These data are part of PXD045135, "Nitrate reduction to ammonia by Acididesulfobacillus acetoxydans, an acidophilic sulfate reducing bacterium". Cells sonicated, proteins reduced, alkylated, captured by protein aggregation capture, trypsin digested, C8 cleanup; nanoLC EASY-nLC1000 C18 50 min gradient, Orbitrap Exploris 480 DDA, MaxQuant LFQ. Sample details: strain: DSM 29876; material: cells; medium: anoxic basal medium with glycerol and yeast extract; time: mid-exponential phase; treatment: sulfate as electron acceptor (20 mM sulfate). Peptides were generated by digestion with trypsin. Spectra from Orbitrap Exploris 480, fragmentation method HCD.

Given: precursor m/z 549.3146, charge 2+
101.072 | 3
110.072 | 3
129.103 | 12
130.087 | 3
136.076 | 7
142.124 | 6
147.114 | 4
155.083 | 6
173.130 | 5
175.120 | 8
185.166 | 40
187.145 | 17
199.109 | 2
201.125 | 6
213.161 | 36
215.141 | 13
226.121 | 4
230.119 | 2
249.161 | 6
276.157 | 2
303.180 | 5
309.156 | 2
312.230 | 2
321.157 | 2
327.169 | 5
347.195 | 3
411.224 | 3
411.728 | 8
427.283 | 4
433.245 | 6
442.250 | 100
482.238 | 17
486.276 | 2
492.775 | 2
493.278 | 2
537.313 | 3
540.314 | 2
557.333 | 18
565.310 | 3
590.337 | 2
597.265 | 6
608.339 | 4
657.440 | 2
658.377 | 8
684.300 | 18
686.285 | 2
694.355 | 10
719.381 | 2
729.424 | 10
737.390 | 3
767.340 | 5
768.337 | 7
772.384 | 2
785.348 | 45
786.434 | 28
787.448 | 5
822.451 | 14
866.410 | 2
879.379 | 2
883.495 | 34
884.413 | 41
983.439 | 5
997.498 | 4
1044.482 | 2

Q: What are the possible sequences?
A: ITPGATPLAEK, probability 99%

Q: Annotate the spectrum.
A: y1-H2O (129.103) | y1-NH3 (130.087) | y1 (147.114) | a2 (187.145) | b2 (215.141) | int PGA (226.121) | y2 (276.157) | int TPGA (327.169) | y3 (347.195) | int PLAE (411.224) | y9-H2O(2+) (433.245) | y9(2+) (442.250) | y10(2+) (492.775) | y10(2+) isotope (493.278) | p-H2O(2+) (540.314) | y5 (557.333) | y6 (658.377) | y7 (729.424) | y8 (786.434) | y9 (883.495)
Likely also present: VLVTSDGSYR (2+), giving y1 (175.120) | b2 (213.161) | b3 (312.230) | y4 (482.238) | y5 (597.265) | y6 (684.300) | y7 (785.348) | y8 (884.413) | y9 (997.498)